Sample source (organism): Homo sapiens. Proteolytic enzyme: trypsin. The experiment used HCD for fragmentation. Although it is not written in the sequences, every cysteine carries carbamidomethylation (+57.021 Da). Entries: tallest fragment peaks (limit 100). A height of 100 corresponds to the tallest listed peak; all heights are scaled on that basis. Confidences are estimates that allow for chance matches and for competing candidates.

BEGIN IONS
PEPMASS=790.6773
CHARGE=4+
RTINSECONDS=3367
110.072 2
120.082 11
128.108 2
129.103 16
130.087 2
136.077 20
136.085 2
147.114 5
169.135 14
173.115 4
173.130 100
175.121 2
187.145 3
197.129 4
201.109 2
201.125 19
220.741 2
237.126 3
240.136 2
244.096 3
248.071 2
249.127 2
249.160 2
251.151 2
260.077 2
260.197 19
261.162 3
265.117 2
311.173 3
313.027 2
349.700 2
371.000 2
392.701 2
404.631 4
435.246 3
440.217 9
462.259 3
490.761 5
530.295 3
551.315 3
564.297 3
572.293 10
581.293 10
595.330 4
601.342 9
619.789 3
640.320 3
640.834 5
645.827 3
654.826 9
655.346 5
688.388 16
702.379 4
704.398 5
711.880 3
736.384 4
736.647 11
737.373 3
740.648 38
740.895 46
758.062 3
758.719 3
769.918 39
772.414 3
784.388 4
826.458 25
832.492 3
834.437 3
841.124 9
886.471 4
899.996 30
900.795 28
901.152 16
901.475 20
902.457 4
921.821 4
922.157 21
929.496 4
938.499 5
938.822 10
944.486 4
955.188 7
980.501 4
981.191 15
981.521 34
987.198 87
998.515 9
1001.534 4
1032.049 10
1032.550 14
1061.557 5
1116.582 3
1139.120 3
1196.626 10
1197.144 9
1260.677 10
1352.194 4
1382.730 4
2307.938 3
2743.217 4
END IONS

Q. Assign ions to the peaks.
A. a2 (173.130); y25+++ (987.198); y25++++ isotope (740.895); y13++ (769.918); y25++++ (740.648); y16++ (981.521); y15++ (899.996); y14++ (826.458); immonium Y (136.077); b2 (201.125); y2 (260.197); y1-H2O (129.103); y12++ (688.388); y17++ isotope (1032.550); internal-PV-CO (169.135); immonium F (120.082); y17++ (1032.049); y20++ (1196.626); y21++ (1260.677); internal-PVNE (440.217); y1 (147.114); y6 (704.398); y9 (1061.557); y8-H2O (929.496); y10++ (595.330); internal-PV (197.129); y23+++ (921.821); internal-PVN (311.173); y7 (832.492); y19++ (1139.120); y14+++ (551.315); internal-FI (261.162); y4 (462.259); internal-NE (244.096); y1-NH3 (130.087)

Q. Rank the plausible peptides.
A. SIPVNEKDTLTYFIYSVKNDKNKSDLK
Probability: 99%